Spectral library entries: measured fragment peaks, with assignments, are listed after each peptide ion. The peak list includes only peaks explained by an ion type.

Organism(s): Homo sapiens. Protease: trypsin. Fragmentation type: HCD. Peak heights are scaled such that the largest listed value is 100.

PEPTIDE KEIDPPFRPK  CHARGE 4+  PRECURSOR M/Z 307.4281
<peaks>
mass 644.394, abundance 100, ion y5
mass 547.340, abundance 90, ion y4
mass 371.231, abundance 68, ion b3
mass 129.104, abundance 52, ion y1-18
mass 322.700, abundance 46, ion y5^2+
mass 486.260, abundance 42, ion b4
mass 240.136, abundance 34, ion b2-18
mass 258.147, abundance 23, ion b2
mass 353.221, abundance 22, ion b3-18
mass 400.269, abundance 18, ion y3
mass 401.232, abundance 16, ion internal PFR
mass 304.180, abundance 13, ion internal FR
mass 217.136, abundance 12, ion internal PF-28
mass 244.168, abundance 11, ion y2
mass 627.367, abundance 10, ion y5-17
mass 241.120, abundance 9, ion b2-17
mass 530.314, abundance 9, ion y4-17
mass 468.249, abundance 6, ion b4-18
mass 383.244, abundance 6, ion y3-17
mass 469.236, abundance 6, ion b4-17
mass 120.082, abundance 6, ion imm F
mass 354.208, abundance 5, ion b3-17
mass 245.131, abundance 5, ion internal PF
mass 343.237, abundance 4, ion a3
mass 147.114, abundance 4, ion y1
mass 274.174, abundance 4, ion y4^2+
mass 529.330, abundance 4, ion y4-18
mass 226.157, abundance 3, ion y2-18
mass 195.115, abundance 3, ion internal PP
mass 498.286, abundance 3, ion internal PPFR
mass 230.152, abundance 3, ion a2
mass 229.120, abundance 3, ion internal ID
mass 130.088, abundance 3, ion y1-17
mass 254.162, abundance 3, ion internal RP
mass 314.190, abundance 2, ion y5-17^2+
</peaks>
Posterior probability: 0.99

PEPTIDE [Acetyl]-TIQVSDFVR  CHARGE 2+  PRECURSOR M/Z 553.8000
<peaks>
mass 850.449, abundance 100, ion y7
mass 722.389, abundance 62, ion y6
mass 623.320, abundance 58, ion y5
mass 833.425, abundance 37, ion y7-17
mass 239.141, abundance 32, ion b2-18
mass 421.260, abundance 28, ion y3
mass 229.157, abundance 27, ion a2
mass 416.723, abundance 25, ion y7-18^2+
mass 832.438, abundance 18, ion y7-18
mass 367.201, abundance 16, ion b3-18
mass 175.121, abundance 15, ion y1
mass 536.288, abundance 10, ion y4
mass 116.072, abundance 10, ion a1
mass 200.141, abundance 5, ion internal QV-28
mass 274.190, abundance 5, ion y2
mass 120.082, abundance 4, ion imm F
mass 257.154, abundance 3, ion b2
mass 350.139, abundance 3, ion internal SDF
mass 228.136, abundance 3, ion internal QV
mass 312.164, abundance 2, ion y5^2+
mass 242.152, abundance 2, ion internal IQ
mass 203.068, abundance 2, ion internal SD
mass 466.267, abundance 2, ion b4-18
mass 385.210, abundance 2, ion b3
mass 449.208, abundance 2, ion internal VSDF
mass 963.539, abundance 2, ion y8
mass 704.377, abundance 2, ion y6-18
</peaks>
Posterior probability: 0.99